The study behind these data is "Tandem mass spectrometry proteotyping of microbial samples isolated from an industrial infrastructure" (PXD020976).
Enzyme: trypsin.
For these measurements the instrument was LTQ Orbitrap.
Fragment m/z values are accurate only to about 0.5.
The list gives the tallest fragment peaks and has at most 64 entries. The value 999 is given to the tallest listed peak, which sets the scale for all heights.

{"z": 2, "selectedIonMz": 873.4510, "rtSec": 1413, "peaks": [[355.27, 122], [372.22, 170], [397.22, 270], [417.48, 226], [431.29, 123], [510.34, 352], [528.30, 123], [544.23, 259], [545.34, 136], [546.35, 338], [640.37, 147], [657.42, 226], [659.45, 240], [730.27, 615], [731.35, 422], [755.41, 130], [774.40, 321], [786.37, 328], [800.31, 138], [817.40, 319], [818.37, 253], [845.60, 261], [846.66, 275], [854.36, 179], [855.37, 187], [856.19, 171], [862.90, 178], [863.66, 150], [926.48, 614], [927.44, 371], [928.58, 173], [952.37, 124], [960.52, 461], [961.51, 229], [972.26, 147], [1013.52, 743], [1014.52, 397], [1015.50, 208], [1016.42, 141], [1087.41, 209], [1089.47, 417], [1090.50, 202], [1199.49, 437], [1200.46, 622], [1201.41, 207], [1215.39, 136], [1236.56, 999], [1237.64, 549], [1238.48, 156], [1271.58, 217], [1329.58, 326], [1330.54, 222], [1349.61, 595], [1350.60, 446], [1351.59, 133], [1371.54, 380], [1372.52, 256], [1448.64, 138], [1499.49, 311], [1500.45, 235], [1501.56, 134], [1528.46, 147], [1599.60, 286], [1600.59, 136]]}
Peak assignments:
  546.35 y5
  659.45 y6
  774.40 y7
  960.52 y9
  1089.47 y10
  1236.56 y11
  1349.61 y12
  1448.64 y13
  397.22 b4
  510.34 b5
  657.42 b6
  786.37 b7
  1087.41 b10
  1200.46 b11
  1329.58 b12
  528.30 y5-H2O
  640.37 b6-NH3
  961.51 y9 M+1
  1090.50 y10 M+1
  1201.41 b11 M+1
  1237.64 y11 M+1
  1330.54 b12 M+1
  1350.60 y12 M+1
Peptide call: SPLVIFEDADLEQAAK [very strong]
Mods: none | Chemical formula: C78H124N18O27 | Error: -0.5 ppm | Matched intensity: 44% | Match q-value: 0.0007 | Precursor neutral mass: 1744.887 Da | Order not shown by the fragments: S1-L3, D8-A9, Q13-K16